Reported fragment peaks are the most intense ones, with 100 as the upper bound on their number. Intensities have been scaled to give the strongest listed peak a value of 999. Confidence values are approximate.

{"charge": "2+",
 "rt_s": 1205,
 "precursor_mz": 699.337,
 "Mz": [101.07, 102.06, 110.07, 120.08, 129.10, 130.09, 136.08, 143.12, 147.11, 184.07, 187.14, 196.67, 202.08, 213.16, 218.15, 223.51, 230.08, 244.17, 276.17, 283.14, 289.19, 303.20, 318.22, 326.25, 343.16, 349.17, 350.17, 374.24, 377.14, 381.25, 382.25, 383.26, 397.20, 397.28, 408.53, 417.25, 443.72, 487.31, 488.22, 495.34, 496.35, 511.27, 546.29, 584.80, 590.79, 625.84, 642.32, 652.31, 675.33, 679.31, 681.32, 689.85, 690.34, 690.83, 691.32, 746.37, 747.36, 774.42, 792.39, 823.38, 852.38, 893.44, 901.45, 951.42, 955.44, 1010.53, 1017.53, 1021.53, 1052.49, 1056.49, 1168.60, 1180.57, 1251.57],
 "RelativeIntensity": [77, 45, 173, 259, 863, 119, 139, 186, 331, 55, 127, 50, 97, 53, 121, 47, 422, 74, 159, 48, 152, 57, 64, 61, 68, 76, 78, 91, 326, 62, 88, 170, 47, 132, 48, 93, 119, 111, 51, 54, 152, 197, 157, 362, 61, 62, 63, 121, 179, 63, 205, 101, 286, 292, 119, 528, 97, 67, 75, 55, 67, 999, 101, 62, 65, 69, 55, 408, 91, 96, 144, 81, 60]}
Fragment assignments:
y1: 147.11
y2: 218.15
y3: 289.19
y4: 417.25
y5: 546.29
y6: 675.33
y7: 746.37
y8: 893.44
y9: 1021.53
y9^2: 511.27
y10: 1168.60
y10^2: 584.80
y11^2: 642.32
b2: 230.08
b3: 377.14
b5: 652.31
b7: 852.38
b11: 1251.57
y1-H2O: 129.10
y1-NH3: 130.09
b4-NH3: 488.22
a2: 202.08
precursor-H2O^2: 690.34
precursor-NH3^2: 690.83
FK internal: 276.17
Q immonium: 101.07
E immonium: 102.06
F immonium: 120.08
Suggested sequence: NDFKFAEEQAAK - 99%
Modified residues: none
Molecular formula: C62H92N16O21
Theoretical neutral mass: 1396.6623 Da
Bonds covered: 11 of 11
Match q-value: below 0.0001
Stretches of unproven order: none

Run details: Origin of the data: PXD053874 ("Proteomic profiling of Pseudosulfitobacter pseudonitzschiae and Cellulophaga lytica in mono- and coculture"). The study's record names Cellulophaga lytica and Pseudosulfitobacter pseudonitzschiae. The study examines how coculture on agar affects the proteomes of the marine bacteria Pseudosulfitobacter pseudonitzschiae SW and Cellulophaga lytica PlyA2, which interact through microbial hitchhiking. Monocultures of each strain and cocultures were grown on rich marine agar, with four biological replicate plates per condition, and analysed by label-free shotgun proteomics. The sample: material: cells from agar colonies; medium: RMAR agar (1.2% agar). Digestion protease: trypsin. Fragmentation: HCD; instrument: Orbitrap Exploris 480.